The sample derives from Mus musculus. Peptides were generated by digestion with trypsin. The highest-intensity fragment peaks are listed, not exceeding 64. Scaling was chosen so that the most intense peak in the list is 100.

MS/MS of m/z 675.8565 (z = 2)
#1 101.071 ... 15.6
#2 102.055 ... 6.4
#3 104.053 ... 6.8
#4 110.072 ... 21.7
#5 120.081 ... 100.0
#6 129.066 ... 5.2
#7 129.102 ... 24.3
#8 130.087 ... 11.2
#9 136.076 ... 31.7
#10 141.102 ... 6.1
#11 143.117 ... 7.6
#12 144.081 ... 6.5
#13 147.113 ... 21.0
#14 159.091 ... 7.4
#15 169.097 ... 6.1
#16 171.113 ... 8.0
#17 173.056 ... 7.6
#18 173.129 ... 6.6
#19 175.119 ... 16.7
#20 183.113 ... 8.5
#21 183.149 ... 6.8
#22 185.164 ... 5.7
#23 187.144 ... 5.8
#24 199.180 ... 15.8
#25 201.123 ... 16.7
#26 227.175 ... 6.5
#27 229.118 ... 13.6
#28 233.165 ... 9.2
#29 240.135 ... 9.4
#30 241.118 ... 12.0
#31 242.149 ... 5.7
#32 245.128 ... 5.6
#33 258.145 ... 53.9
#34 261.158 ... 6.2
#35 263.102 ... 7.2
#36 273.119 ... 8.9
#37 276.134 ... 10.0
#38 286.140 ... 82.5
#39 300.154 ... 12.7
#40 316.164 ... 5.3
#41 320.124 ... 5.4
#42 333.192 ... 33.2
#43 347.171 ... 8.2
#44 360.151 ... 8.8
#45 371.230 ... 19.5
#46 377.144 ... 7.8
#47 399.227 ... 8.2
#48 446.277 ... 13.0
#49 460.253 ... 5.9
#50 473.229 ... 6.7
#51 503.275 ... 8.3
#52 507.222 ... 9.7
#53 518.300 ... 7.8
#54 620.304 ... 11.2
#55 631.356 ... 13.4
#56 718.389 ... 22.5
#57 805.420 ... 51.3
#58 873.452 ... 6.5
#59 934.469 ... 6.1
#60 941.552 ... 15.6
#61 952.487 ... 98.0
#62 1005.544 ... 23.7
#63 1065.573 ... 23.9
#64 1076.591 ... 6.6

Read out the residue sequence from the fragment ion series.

Neutral precursor mass: 1349.698 Da, from m/z 675.8565 at charge 2+.

y-ion series, C-terminus onward, starting at 19.018 (water plus a proton):
y1 147.113: +128.095 = K
y2 333.192: +186.079 = W
y3 446.277: +113.085 = L/I
y5 631.356: +185.079 = maybe A + N, or G + Q; order not shown
y6 718.389: +87.033 = S
y7 805.420: +87.031 = S
y8 952.487: +147.067 = F
y9 1065.573: +113.086 = L/I
Mass difference, last y ion to MH+: 285.13 = maybe E + R, or V + W; order not shown

b ladder (N-terminus first), start = proton (1.007):
b2 173.056: +172.049 = maybe D + G; order not shown
b3 286.140: +113.084 = L/I
b4 399.227: +113.087 = L/I

What the steps support is (172.049 Da)LLFSS(185.079 Da)LWK; they leave the rest open. Leu and Ile weigh the same, so both are written L.

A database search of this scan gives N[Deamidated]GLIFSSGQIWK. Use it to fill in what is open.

N[Deamidated]G weighs 172.048, for the gap of 172.049.
GQ weighs 185.080, for the gap of 185.079.
Its calculated mass is 1349.698 Da, and the precursor gives 1349.698.

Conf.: 0.98
Peak identities: imm Q at 101.071; imm F at 120.081; y1-H2O at 129.102; y1-NH3 at 130.087; internal-GL-CO at 143.117; y1 at 147.113; imm W at 159.091; internal-GL at 171.113; b2 at 173.056; internal-LI-CO at 199.180; internal-LI at 227.175; internal-IF-CO at 233.165; internal-QI at 242.149; a3 at 258.145; internal-IF at 261.158; internal-SGQ at 273.119; b3 at 286.140; y2-NH3 at 316.164; y2 at 333.192; internal-SSGQ at 360.151; a4 at 371.230; b4 at 399.227; y3 at 446.277; y5 at 631.356; y6 at 718.389; y7 at 805.420; y8 at 952.487; y9 at 1065.573